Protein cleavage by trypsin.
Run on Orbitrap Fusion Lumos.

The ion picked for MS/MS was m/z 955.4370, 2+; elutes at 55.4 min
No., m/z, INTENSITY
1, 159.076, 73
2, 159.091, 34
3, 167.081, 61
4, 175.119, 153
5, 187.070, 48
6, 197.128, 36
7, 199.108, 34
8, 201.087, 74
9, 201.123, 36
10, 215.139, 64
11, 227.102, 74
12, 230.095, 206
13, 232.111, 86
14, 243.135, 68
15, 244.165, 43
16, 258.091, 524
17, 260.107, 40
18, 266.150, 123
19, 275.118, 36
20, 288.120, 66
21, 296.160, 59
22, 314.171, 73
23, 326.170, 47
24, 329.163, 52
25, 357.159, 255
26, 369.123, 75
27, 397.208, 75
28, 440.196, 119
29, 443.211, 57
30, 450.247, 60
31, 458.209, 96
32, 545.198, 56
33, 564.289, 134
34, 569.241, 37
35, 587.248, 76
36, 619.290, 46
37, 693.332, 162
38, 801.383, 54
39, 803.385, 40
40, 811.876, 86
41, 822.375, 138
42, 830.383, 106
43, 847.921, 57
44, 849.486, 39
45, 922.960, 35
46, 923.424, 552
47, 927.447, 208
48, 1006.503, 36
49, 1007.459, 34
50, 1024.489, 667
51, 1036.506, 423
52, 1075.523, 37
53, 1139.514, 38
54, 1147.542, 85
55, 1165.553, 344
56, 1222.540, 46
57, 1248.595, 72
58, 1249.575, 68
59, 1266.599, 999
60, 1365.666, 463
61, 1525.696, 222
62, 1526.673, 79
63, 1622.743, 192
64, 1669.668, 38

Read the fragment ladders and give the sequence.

From precursor m/z 955.4370 and charge 2+, the neutral mass comes to 1908.859 Da.

y-ion series, C-terminus onward, starting at 19.018 (water plus a proton):
y1 175.119: +156.101 = R
y3 450.247: +275.128 = a gap that could be F + Q, or K + M(+15.99)
y4 564.289: +114.042 = N
y5 693.332: +129.043 = E
y6 822.375: +129.043 = E
y7 923.424: +101.049 = T
y8 1036.506: +113.082 = L/I
y9 1165.553: +129.047 = E
y10 1266.599: +101.046 = T
y11 1365.666: +99.067 = V
y12 1525.696: +160.030 = C(+57.02)
y13 1622.743: +97.047 = P
Step from the final y ion to the whole peptide (MH+): 287.12 = a gap that could be M + R, or T + W

The b series goes from the N-terminus, and its starting value is a proton (1.007):
b2 159.076: +158.069 = a gap that could be A + S, or G + T
b3 288.120: +129.044 = E
b5 545.198: +257.078 = a gap that could be C(+57.02) + P

Together the steps give {158.069}EPC[Carbamidomethyl]VTELTEEN{275.128}R, with each open stretch written as its mass. Each L may be isoleucine.

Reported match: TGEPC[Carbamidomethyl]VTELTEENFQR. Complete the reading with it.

158.069 Da is TG, whose residues add up to 158.069.
275.128 Da is FQ, whose residues add up to 275.127.
Calculated mass 1908.852 Da; observed 1908.859 Da.

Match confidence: 99%
Fragment ions: 159.076 (b2); 175.119 (y1); 187.070 (internal-GE); 197.128 (internal-LT-H2O); 199.108 (internal-EP-CO); 201.123 (internal-VT); 215.139 (internal-LT); 227.102 (internal-EP); 230.095 (internal-PC[Carbamidomethyl]-CO); 232.111 (internal-C[Carbamidomethyl]V-CO); 243.135 (internal-EL); 258.091 (internal-PC[Carbamidomethyl]); 260.107 (internal-C[Carbamidomethyl]V); 288.120 (b3); 357.159 (internal-PC[Carbamidomethyl]V); 450.247 (y3); 458.209 (internal-PC[Carbamidomethyl]VT); 545.198 (b5); 564.289 (y4); 587.248 (internal-PC[Carbamidomethyl]VTE); 693.332 (y5); 811.876 (y13^2+); 822.375 (y6); 923.424 (y7); 1036.506 (y8); 1147.542 (y9-H2O); 1165.553 (y9); 1248.595 (y10-H2O); 1249.575 (y10-NH3); 1266.599 (y10); 1365.666 (y11); 1525.696 (y12); 1622.743 (y13)